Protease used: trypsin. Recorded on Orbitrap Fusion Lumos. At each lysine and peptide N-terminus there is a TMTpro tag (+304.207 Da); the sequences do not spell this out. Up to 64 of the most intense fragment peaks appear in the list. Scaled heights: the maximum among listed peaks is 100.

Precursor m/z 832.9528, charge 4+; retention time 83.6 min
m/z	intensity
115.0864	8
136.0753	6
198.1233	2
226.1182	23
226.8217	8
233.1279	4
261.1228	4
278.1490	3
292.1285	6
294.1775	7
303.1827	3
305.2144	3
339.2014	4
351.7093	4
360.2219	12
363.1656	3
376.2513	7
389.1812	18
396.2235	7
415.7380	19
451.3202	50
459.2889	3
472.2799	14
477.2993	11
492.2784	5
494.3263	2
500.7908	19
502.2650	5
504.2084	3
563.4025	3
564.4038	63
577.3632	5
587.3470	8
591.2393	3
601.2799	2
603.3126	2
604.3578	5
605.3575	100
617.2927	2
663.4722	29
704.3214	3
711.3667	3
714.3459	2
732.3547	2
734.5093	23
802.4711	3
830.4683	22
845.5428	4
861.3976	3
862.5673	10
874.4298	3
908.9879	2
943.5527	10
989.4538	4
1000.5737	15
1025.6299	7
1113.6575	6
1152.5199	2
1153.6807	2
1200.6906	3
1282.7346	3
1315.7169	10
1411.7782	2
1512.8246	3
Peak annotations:
* 136.0753 = imm. Y
* 198.1233 = int. QP-CO
* 226.1182 = int. QP
* 233.1279 = int. PY-CO
* 261.1228 = int. PY
* 292.1285 = int. YQ
* 305.2144 = cleaved tag
* 339.2014 = int. PQL
* 363.1656 = int. YQA
* 376.2513 = b1
* 389.1812 = int. PYQ
* 396.2235 = int. PQLG
* 451.3202 = y1
* 459.2889 = b2-H2O
* 477.2993 = b2
* 502.2650 = int. PYQL
* 504.2084 = int. DPYQ
* 564.4038 = y2
* 577.3632 = a3
* 587.3470 = b3-H2O
* 603.3126 = int. PYQLT
* 605.3575 = b3
* 663.4722 = y3
* 732.3547 = int. PYQLTE
* 734.5093 = y4
* 802.4711 = a5
* 830.4683 = b5
* 845.5428 = y5-NH3
* 862.5673 = y5
* 943.5527 = b6
* 1000.5737 = b7
* 1025.6299 = y6
* 1113.6575 = b8
* 1153.6807 = y7
* 1200.6906 = b9
* 1282.7346 = y8
* 1315.7169 = b10
* 1411.7782 = y9
* 1512.8246 = y10
Match: ATQPQLGISDPYQLTEEQYQAVLK, probability 99%
Modified residues: only the fixed ones | Theoretical neutral mass: 3327.7848 Da | Precursor error: -0.8 ppm | Matched intensity: 78% | Backbone bonds with an ion: 19 of 23 | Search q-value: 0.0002 | Observed mass: 3327.782 Da | Order not shown by the fragments: P4-Q5, P11-L14